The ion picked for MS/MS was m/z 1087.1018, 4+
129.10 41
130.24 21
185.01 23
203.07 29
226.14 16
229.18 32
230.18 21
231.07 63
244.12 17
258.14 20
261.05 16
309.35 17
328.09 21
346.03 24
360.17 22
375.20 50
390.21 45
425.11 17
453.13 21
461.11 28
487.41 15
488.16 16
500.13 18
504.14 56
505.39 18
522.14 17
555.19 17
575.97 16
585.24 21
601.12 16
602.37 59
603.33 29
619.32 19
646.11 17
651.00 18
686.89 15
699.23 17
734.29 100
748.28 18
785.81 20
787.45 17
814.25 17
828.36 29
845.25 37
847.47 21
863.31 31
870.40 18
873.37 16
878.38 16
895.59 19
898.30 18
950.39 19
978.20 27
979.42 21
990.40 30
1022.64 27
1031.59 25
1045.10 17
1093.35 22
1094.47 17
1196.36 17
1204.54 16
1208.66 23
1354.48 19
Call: DKDGDDDNDNDDDDEDDHNSEGDDDDDDDDDEDDNNEK (good)
Modified residues: none | Molecular formula: C157H217N47O99 | Calculated monoisotopic mass: 4344.3391 Da | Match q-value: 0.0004 | Protein match: Pheromone-processing carboxypeptidase KEX1 (KEX1, P09620) | Species: Saccharomyces cerevisiae
Assignments: 129.10 is y1-H2O, 226.14 is b2-H2O, 244.12 is b2, 258.14 is y2-H2O, 390.21 is y3, 504.14 is y4, 619.32 is y5, 646.11 is b6, 734.29 is y6, 845.25 is y7-H2O, 847.47 is b15²⁺, 863.31 is y7, 978.20 is y8, 990.40 is b9, 1093.35 is y9, 1094.47 is y9 M+1

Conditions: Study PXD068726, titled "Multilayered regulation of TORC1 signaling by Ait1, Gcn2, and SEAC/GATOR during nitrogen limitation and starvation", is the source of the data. Source organism: Saccharomyces cerevisiae. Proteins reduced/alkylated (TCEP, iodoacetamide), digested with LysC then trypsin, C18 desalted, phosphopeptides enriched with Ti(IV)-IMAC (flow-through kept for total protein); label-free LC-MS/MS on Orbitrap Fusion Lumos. The proteins had been digested by trypsin. Recorded on Orbitrap Fusion Lumos. Expect fragment mass errors of up to 0.5 m/z.